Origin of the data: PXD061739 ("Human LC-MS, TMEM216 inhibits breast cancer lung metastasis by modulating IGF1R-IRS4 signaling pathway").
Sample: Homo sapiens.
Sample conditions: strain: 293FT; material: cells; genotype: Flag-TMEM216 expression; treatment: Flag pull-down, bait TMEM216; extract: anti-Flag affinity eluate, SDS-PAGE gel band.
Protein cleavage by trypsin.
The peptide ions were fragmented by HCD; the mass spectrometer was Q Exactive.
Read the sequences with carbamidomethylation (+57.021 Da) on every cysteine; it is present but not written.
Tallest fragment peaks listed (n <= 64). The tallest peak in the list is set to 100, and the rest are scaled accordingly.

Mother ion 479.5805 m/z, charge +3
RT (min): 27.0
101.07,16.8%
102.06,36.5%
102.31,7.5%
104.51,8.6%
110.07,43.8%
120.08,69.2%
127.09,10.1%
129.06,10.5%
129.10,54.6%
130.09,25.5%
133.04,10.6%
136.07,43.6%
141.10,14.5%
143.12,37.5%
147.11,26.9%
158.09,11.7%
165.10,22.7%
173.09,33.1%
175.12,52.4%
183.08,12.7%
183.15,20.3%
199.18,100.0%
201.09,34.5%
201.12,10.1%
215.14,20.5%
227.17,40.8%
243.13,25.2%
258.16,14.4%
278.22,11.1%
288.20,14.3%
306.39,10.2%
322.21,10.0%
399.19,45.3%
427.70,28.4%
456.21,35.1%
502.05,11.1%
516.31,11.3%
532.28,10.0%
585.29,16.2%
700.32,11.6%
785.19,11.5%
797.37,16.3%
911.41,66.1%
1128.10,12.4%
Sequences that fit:
* LLEAVGGPDCHLR | 0.99
Elemental formula: C61H101N19O19S; Error: -3.1 ppm; Matched intensity: 58%; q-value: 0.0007; Protein match: Sec1 family domain-containing protein 2 (SCFD2, Q8WU76); Protein's organism: Homo sapiens; Observed mass: 1435.720 Da
Annotation:
ion	m/z
Imm-E	102.06
Imm-H	110.07
Imm-C(cam)	133.04
y1-NH3	158.09
internal EA-CO	173.09
y1	175.12
internal EA-H2O	183.08
a2	199.18
internal EA	201.09
internal LE-CO	215.14
b2	227.17
internal LE	243.13
y2	288.20
y6^2	399.19
y7^2	427.70
y8^2	456.21
y4	585.29
y5	700.32
y6	797.37
y8	911.41